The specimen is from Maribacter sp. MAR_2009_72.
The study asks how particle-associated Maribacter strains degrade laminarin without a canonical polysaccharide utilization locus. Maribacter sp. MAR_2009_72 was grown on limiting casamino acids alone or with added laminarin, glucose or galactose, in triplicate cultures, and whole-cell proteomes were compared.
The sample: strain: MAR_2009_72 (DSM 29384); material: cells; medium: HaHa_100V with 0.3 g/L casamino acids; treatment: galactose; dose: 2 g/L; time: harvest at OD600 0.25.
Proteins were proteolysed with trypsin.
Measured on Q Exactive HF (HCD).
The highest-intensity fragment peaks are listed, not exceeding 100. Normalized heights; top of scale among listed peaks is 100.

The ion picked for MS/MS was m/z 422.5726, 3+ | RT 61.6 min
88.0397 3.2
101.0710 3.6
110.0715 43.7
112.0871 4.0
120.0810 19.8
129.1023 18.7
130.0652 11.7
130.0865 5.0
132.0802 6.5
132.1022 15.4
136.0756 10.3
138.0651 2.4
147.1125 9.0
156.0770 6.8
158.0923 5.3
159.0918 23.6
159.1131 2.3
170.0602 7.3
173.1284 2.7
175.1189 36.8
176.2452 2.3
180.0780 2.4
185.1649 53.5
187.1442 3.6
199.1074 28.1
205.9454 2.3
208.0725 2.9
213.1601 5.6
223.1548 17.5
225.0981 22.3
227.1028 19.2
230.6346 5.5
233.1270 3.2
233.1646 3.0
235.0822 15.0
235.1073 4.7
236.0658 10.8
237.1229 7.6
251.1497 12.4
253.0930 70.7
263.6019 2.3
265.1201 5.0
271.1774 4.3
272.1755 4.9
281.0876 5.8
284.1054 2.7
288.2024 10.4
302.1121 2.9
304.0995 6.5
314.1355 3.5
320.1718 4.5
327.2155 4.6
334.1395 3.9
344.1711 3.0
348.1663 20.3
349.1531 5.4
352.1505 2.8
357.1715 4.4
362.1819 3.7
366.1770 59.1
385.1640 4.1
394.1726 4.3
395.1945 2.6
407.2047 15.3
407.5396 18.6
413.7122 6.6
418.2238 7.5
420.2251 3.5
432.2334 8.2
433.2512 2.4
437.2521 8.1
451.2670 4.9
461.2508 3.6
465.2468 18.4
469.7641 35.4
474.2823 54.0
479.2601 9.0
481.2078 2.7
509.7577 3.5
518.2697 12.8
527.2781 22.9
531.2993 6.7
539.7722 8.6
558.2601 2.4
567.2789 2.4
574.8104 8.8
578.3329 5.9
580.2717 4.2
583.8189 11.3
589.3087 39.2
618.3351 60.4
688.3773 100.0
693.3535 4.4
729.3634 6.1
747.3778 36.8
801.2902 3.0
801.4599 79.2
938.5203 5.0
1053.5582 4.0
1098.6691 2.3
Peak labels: immonium D at 88.0397 | immonium H at 110.0715 | immonium R-NH3 at 112.0871 | y1-NH3+ at 158.0923 | immonium W at 159.0918 | y1+ at 175.1189 | a2+ at 185.1649 | b2+ at 213.1601 | int HI-CO at 223.1548 | int DH-CO at 225.0981 | b4++ at 233.1270 | int HI at 251.1497 | int DH at 253.0930 | y2-NH3+ at 271.1774 | y2+ at 288.2024 | int DW at 302.1121 | int IDH at 366.1770 | a4+ at 437.2521 | y7-NH3++ at 461.2508 | b4+ at 465.2468 | y7++ at 469.7641 | y3+ at 474.2823 | int IDHI at 479.2601 | y8-H2O++ at 518.2697 | y8++ at 527.2781 | y9-H2O++ at 574.8104 | b5+ at 578.3329 | y9++ at 583.8189 | y4+ at 589.3087 | y5+ at 688.3773 | y6+ at 801.4599 | y7+ at 938.5203
Candidates:
1) VIDHIVDWLR (0.99)
Elemental formula: C59H92N16O15
Precursor error: +2.5 ppm
Share of listed intensity explained: 60%
Bonds covered: 9 of 9
Precursor neutral mass: 1264.696 Da